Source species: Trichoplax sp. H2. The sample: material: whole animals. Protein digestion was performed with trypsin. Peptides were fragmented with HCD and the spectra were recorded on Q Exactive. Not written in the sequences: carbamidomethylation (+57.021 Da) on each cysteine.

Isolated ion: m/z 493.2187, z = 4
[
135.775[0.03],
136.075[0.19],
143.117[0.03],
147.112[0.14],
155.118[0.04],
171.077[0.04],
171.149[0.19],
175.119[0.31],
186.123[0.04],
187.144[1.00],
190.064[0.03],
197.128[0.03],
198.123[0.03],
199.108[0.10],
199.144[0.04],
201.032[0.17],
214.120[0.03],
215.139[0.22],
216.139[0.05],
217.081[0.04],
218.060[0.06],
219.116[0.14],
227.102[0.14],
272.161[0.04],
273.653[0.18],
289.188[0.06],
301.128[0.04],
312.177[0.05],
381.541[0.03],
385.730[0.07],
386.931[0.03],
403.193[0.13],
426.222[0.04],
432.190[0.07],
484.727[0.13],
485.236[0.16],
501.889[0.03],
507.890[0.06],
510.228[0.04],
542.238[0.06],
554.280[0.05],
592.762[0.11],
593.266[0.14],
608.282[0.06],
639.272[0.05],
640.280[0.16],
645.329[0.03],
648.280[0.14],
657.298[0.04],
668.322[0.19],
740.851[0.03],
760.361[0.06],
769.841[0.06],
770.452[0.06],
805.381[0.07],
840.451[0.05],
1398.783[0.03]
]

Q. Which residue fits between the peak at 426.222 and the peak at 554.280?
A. With a residue mass of 128.059, glutamine (Q) matches the gap of 128.058.

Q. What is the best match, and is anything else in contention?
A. TLGCPEQTDYHNQNHR (secure)

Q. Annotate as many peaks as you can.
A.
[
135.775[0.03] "n/a",
136.075[0.19] "immonium Y",
143.117[0.03] "n/a",
147.112[0.14] "n/a",
155.118[0.04] "n/a",
171.077[0.04] "n/a",
171.149[0.19] "n/a",
175.119[0.31] "y_1+",
186.123[0.04] "n/a",
187.144[1.00] "a_2+",
190.064[0.03] "int. GC-CO",
197.128[0.03] "b_2-H2O+",
198.123[0.03] "n/a",
199.108[0.10] "int. PE-CO",
199.144[0.04] "n/a",
201.032[0.17] "n/a",
214.120[0.03] "n/a",
215.139[0.22] "b_2+",
216.139[0.05] "n/a",
217.081[0.04] "int. TD",
218.060[0.06] "int. GC",
219.116[0.14] "n/a",
227.102[0.14] "int. PE",
272.161[0.04] "b_3+",
273.653[0.18] "n/a",
289.188[0.06] "n/a",
301.128[0.04] "int. YH",
312.177[0.05] "y_2+",
381.541[0.03] "n/a",
385.730[0.07] "n/a",
386.931[0.03] "n/a",
403.193[0.13] "y_6++",
426.222[0.04] "y_3+",
432.190[0.07] "b_4+",
484.727[0.13] "y_7++",
485.236[0.16] "n/a",
501.889[0.03] "n/a",
507.890[0.06] "n/a",
510.228[0.04] "n/a",
542.238[0.06] "y_8++",
554.280[0.05] "y_4+",
592.762[0.11] "y_9++",
593.266[0.14] "y_9++ isotope",
608.282[0.06] "n/a",
639.272[0.05] "n/a",
640.280[0.16] "b_6-H2O+",
645.329[0.03] "n/a",
648.280[0.14] "y_10-NH3++",
657.298[0.04] "n/a",
668.322[0.19] "y_5+",
740.851[0.03] "n/a",
760.361[0.06] "n/a",
769.841[0.06] "y_12++",
770.452[0.06] "n/a",
805.381[0.07] "y_6+",
840.451[0.05] "n/a",
1398.783[0.03] "n/a"
]

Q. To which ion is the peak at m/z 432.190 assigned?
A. m/z 432.190 represents b_4+, namely the first 4 residues (TLGC), charge 1+.

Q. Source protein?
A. Metallo-beta-lactamase domain-containing protein (TRIADDRAFT_54858, B3RT69, Trichoplax adhaerens), residues 305 to 320.

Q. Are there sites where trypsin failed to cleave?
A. It has none.